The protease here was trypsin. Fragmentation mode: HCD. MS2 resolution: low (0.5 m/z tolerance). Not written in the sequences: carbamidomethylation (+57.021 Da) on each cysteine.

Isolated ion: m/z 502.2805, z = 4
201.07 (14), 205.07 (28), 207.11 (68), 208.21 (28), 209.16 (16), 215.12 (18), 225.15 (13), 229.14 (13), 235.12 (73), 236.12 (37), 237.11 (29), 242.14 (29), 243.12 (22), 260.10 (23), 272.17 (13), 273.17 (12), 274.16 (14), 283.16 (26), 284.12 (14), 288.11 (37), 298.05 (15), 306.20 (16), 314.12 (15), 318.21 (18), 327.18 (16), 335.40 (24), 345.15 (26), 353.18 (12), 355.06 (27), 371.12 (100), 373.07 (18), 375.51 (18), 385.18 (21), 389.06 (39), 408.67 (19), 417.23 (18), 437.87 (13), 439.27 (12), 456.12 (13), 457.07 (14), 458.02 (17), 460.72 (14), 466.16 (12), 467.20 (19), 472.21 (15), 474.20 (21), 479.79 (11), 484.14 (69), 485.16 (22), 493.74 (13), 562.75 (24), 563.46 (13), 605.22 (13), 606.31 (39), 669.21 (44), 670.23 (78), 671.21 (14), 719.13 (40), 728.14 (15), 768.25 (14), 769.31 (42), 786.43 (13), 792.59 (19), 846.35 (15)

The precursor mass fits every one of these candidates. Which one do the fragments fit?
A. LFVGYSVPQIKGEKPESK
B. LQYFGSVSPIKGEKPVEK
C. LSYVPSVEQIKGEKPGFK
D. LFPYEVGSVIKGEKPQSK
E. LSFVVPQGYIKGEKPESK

Answer: B
Matched b and y ions by option: 3 for A, 14 for B, 4 for C, 0 for D and 2 for E.

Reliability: 0.99
Fragment matches: 472.21 -> y(4), 786.43 -> y(7), 562.75 -> y(10)^2+, 606.31 -> y(11)^2+, 728.14 -> y(14)^2+, 242.14 -> b(2), 225.15 -> b(2)-NH3